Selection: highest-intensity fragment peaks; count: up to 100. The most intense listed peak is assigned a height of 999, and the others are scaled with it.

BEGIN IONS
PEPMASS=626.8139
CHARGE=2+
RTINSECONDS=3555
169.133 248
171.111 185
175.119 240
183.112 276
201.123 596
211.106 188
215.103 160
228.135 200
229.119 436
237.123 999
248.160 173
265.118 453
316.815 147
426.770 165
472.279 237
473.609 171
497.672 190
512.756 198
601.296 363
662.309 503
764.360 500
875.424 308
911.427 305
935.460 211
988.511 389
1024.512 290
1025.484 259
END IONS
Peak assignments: 248.160 = y2+ | 601.296 = y5+ | 764.360 = y6+ | 911.427 = y7+ | 1024.512 = y8+ | 512.756 = y8++ | 229.119 = b2+ | 211.106 = b2-H2O+ | 201.123 = a2+
Proposed sequence: EVLFYHSETK 99%
Calculated mass: 1251.6136 Da; Precursor error: -0.2 ppm; Intensity explained: 36%; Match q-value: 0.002; Source protein: Nitroreductase domain-containing protein (aq_922, O67067); Protein positions: 6-15

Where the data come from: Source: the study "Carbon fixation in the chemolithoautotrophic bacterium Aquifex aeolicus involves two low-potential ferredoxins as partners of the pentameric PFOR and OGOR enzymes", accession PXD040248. The sample material stems from Aquifex aeolicus. Proteins were subjected to digestion with trypsin. Precursors were fragmented using HCD; instrument: Q Exactive.